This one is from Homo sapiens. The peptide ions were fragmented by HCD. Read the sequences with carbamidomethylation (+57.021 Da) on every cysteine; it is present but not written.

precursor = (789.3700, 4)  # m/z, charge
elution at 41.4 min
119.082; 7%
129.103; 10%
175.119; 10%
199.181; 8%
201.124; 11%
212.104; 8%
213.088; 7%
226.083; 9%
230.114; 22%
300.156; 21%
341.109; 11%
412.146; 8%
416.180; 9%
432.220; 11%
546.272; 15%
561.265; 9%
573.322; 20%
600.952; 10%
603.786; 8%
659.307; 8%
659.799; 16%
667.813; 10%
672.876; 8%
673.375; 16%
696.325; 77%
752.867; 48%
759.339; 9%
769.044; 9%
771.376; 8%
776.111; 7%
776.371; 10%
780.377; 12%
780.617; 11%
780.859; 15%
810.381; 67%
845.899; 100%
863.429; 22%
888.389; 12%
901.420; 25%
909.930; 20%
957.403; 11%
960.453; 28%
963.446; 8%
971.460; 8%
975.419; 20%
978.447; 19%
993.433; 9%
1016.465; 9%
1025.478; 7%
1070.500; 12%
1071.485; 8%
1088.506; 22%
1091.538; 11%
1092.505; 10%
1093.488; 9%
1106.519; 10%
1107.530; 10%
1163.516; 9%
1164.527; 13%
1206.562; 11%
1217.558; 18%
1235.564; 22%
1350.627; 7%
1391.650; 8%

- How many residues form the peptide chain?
  Length: 28 residues.

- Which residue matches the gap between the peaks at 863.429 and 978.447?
  The interval measures 115.018 and matches aspartate (D), residue mass 115.027.

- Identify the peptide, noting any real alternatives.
  ENDAPHLESLETQADLGQDLDSSKEQER [0.99]

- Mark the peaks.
  m/z 845.899: y15^2+
m/z 696.325: y12^2+
m/z 810.381: y14^2+
m/z 752.867: y13^2+
m/z 960.453: y17^2+
m/z 901.420: y16-NH3^2+
m/z 1235.564: b11
m/z 863.429: y7
m/z 230.114: int TQ
m/z 1088.506: b10-H2O
m/z 300.156: int ADL
m/z 909.930: y16^2+
m/z 975.419: b9-H2O
m/z 978.447: y8
m/z 1217.558: b11-H2O
m/z 659.799: b12-H2O^2+
m/z 546.272: y9^2+
m/z 888.389: b8-H2O
m/z 432.220: y3
m/z 201.124: int SL
m/z 1206.562: y10
m/z 341.109: b3-H2O
m/z 1091.538: y9
m/z 1107.530: b10 iso1
m/z 1106.519: b10
m/z 667.813: y11^2+
m/z 175.119: y1
m/z 759.339: b7-H2O
m/z 561.265: y4
m/z 1016.465: y18-NH3^2+
m/z 993.433: b9
m/z 416.180: int TQAD
m/z 226.083: b2-H2O
m/z 1391.650: y12
m/z 603.786: y10^2+
m/z 659.307: y11-NH3^2+
m/z 212.104: int TQ-H2O
m/z 412.146: b4-H2O

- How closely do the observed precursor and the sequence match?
  Theory gives m/z 789.3656; the error is then +5.5 ppm.

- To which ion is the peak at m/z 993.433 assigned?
  m/z 993.433 is due to b9, that is, the first 9 residues (ENDAPHLES), charge 1+.

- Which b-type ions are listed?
  b9, b10 and b11.